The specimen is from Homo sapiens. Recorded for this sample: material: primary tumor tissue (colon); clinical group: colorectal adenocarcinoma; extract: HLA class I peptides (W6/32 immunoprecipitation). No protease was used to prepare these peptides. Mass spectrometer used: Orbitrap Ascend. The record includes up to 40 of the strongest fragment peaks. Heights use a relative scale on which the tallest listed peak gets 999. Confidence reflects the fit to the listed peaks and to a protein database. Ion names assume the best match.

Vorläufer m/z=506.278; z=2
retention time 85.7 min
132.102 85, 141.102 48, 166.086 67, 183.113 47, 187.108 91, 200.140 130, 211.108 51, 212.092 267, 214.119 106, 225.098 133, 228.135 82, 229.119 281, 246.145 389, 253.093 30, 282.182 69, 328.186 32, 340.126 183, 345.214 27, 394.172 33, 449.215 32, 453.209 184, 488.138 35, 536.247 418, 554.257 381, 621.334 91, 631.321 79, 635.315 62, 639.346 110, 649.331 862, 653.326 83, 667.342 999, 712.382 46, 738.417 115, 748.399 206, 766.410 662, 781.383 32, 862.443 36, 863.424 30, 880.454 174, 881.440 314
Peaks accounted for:
  132.10 y1
  214.12 internal VN
  225.10 b2
  228.14 y2-H2O
  229.12 y2-NH3
  246.15 y2
  253.09 internal HD
  328.19 y3-NH3
  340.13 b3
  345.21 y3
  453.21 b4
  536.25 b5-H2O
  554.26 b5
  639.35 a6
  649.33 b6-H2O
  667.34 b6
  738.42 a7
  748.40 b7-H2O
  766.41 b7
  862.44 b8-H2O
  863.42 b8-NH3
  880.45 b8
Possible peptides:
- SHDLTLVNL, probability 99%
Modifications: none
Theoretical neutral mass: 1010.5397 Da
Intensity explained: 78%
Bond coverage: 7 of 8
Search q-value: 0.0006
Protein: Endonuclease/exonuclease/phosphatase family domain-containing protein 1 (EEPD1, Q7L9B9)
Protein positions: 395-403
Species: Homo sapiens